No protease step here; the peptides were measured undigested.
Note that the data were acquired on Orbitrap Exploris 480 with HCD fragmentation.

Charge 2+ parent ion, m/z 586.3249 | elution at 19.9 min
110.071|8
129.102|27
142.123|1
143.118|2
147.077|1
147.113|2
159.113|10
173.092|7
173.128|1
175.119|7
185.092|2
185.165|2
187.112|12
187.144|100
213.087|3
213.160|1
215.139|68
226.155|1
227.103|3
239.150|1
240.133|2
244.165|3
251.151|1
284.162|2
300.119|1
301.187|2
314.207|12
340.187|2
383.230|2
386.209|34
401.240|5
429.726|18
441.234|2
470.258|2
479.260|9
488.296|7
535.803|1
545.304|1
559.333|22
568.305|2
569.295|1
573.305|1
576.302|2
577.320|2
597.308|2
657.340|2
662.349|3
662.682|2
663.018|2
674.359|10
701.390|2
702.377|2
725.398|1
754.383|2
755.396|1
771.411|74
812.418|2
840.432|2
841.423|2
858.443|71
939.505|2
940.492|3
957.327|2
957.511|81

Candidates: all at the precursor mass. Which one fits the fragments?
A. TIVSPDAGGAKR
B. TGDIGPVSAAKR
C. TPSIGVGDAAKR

Answer: A

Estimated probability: 0.99
Marked peaks: 175.119 = y(1), 185.092 = int. SP, 185.165 = int. IV-CO, 187.144 = a(2), 213.087 = int. PD, 213.160 = int. IV, 215.139 = b(2), 284.162 = int. VSP, 300.119 = int. SPD, 314.207 = b(3), 383.230 = b(4)-H2O, 386.209 = y(8)++, 401.240 = b(4), 429.726 = y(9)++, 470.258 = y(10)-H2O++, 479.260 = y(10)++, 488.296 = y(5), 535.803 = y(11)++, 559.333 = y(6), 577.320 = parent-H2O++, 674.359 = y(7), 754.383 = y(8)-NH3, 771.411 = y(8), 840.432 = y(9)-H2O, 841.423 = y(9)-NH3, 858.443 = y(9), 939.505 = y(10)-H2O, 940.492 = y(10)-NH3, 957.511 = y(10)